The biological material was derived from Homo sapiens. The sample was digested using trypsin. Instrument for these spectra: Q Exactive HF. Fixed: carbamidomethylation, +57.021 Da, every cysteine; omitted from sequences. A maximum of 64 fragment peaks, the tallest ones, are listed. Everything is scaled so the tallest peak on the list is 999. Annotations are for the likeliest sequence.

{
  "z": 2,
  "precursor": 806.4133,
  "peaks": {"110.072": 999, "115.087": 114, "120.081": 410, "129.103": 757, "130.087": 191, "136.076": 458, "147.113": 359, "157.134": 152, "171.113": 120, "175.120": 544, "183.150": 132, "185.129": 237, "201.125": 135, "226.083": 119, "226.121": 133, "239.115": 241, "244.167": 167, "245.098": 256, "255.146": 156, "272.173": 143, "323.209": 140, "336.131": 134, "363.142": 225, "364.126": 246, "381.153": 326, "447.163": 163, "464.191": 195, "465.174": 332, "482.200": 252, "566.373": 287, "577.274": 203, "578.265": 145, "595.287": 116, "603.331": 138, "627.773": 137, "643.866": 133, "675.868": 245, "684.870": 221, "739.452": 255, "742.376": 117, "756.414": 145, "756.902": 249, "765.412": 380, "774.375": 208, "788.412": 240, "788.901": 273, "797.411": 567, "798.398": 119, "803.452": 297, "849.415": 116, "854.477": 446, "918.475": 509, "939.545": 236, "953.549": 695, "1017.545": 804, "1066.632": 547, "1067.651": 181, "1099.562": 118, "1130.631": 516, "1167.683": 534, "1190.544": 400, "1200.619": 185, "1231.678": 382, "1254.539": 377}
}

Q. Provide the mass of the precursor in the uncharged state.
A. 1610.812 Da = 2 × (m/z − 1.00728).

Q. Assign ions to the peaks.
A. 175.12 -> y1, 272.17 -> y2, 603.33 -> y5, 803.45 -> y7, 918.48 -> y8, 1017.55 -> y9, 1130.63 -> y10, 1231.68 -> y11, 684.87 -> y12^2, 381.15 -> b3, 482.20 -> b4, 595.29 -> b5, 255.15 -> y2-NH3, 739.45 -> y7-CH4SO, 854.48 -> y8-CH4SO, 953.55 -> y9-CH4SO, 1066.63 -> y10-CH4SO, 1167.68 -> y11-CH4SO, 675.87 -> y12-H2O^2, 226.08 -> b2-H2O, 363.14 -> b3-H2O, 364.13 -> b3-NH3, 464.19 -> b4-H2O, 465.17 -> b4-NH3, 577.27 -> b5-H2O, 578.27 -> b5-NH3, 797.41 -> parent-H2O^2, 201.13 -> int TV, 239.12 -> int HT, 110.07 -> imm. H

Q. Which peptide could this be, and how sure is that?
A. QDHTIVDTVLM(+15.99)APR
Confidence: 0.99
Alternatives: none

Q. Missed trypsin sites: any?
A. No missed sites.